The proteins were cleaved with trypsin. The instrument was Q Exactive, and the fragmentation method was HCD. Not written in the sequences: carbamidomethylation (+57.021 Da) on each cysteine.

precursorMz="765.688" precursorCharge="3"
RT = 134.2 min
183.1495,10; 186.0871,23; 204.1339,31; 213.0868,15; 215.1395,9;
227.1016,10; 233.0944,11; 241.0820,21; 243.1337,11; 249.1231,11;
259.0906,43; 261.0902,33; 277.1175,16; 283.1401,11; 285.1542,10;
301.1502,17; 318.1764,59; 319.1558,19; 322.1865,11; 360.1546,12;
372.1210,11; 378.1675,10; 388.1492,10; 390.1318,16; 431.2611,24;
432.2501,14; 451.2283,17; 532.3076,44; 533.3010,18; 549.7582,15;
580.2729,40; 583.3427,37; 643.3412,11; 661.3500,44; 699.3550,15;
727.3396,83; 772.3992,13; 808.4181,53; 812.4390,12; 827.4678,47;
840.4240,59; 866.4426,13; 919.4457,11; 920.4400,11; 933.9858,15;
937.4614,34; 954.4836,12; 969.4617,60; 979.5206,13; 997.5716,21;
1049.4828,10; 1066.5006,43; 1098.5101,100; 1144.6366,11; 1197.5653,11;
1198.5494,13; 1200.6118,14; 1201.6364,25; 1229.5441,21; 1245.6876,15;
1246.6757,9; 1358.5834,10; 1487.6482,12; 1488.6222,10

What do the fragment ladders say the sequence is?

The neutral mass of the precursor (m/z 765.688, 3+) is 2294.042 Da.

y series, read from the C-terminus, starting from water plus a proton (19.018):
y2 204.1339: +185.1161 = a gap consistent with G + K
y3 318.1764: +114.0425 = N
y4 431.2611: +113.0847 = L/I
y5 532.3076: +101.0465 = T
y6 661.3500: +129.0424 = E
y7 808.4181: +147.0681 = F
y8 937.4614: +129.0433 = E
y9 1066.5006: +129.0392 = E
End of the y ladder to MH+: 1228.55 = a gap of unknown composition

From a start of one proton (1.007), the b ions read from the N-terminal end:
b? 322.1865: +321.1792 = a gap of unknown composition
b? 451.2283: +129.0418 = E
b? 580.2729: +129.0446 = E
b? 727.3396: +147.0667 = F
b? 840.4240: +113.0844 = L/I
b? 969.4617: +129.0377 = E
b? 1098.5101: +129.0484 = E
b? 1229.5441: +131.0340 = M
b? 1358.5834: +129.0393 = E

These steps get as far as <gap 321.1792>EEFLEEMEEFETLN<gap 185.1161>, leaving the gaps open. Each L may be isoleucine.

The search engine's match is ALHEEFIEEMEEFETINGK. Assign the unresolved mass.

ALH weighs 321.180, for the gap of 321.1792.
GK weighs 185.116, for the gap of 185.1161.
Peptide mass: 2294.041 Da (calculated).

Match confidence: secure
What each peak is:
* 204.13 = y2+
* 318.18 = y3+
* 431.26 = y4+
* 532.31 = y5+
* 661.35 = y6+
* 808.42 = y7+
* 937.46 = y8+
* 1066.50 = y9+
* 322.19 = b3+
* 451.23 = b4+
* 580.27 = b5+
* 727.34 = b6+
* 840.42 = b7+
* 969.46 = b8+
* 1098.51 = b9+
* 549.76 = b9++
* 1229.54 = b10+
* 1358.58 = b11+
* 301.15 = y3-NH3+
* 643.34 = y6-H2O+
* 919.45 = y8-H2O+
* 920.44 = y8-NH3+
* 1049.48 = y9-NH3+
* 215.14 = int TI
* 233.09 = int EM-CO
* 241.08 = int EE-H2O
* 243.13 = int IE
* 249.12 = int EF-CO
* 259.09 = int EE
* 261.09 = int EM
* 277.12 = int EF
* 285.15 = int ING
* 360.15 = int FET-H2O
* 372.12 = int EEM-H2O
* 378.17 = int FET
* 390.13 = int EEM